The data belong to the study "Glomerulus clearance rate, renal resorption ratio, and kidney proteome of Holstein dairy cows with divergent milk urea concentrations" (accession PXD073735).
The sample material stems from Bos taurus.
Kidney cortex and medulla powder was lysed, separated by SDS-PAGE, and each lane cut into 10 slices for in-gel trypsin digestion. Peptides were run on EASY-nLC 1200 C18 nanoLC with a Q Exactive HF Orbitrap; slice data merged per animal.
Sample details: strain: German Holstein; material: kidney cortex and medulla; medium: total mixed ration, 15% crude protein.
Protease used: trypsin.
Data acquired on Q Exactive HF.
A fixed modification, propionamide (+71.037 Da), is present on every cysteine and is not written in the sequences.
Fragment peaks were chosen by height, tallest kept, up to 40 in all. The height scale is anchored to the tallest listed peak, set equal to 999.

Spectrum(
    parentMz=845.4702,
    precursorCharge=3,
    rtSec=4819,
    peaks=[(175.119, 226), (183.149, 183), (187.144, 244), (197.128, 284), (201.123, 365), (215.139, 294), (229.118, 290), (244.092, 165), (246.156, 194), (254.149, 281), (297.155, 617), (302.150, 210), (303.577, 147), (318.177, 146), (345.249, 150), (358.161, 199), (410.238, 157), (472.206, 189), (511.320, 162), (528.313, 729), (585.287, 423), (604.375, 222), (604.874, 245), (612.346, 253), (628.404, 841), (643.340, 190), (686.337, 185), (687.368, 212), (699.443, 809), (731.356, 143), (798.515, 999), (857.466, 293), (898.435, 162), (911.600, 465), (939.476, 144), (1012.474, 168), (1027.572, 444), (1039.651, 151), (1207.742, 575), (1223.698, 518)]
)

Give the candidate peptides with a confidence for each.
DLENLTGPVSLSTPAQLVAPSVVVK (confidence 0.99)

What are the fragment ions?
187.144 is internal LT-CO, 197.128 is internal PV, 201.123 is a2, 215.139 is internal LT, 229.118 is b2, 244.092 is internal EN, 254.149 is internal GPV, 297.155 is internal PAQ, 345.249 is y3, 358.161 is b3, 410.238 is internal PAQL, 472.206 is b4, 511.320 is y10-H2O++, 585.287 is b5, 604.375 is y12++, 604.874 is y12++ M+1, 628.404 is y6, 686.337 is b6, 699.443 is y7, 798.515 is y8, 911.600 is y9, 939.476 is b9, 1039.651 is y10, 1207.742 is y12

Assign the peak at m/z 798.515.
It is y8 at m/z 798.515: the last 8 residues (VAPSVVVK), charge 1+.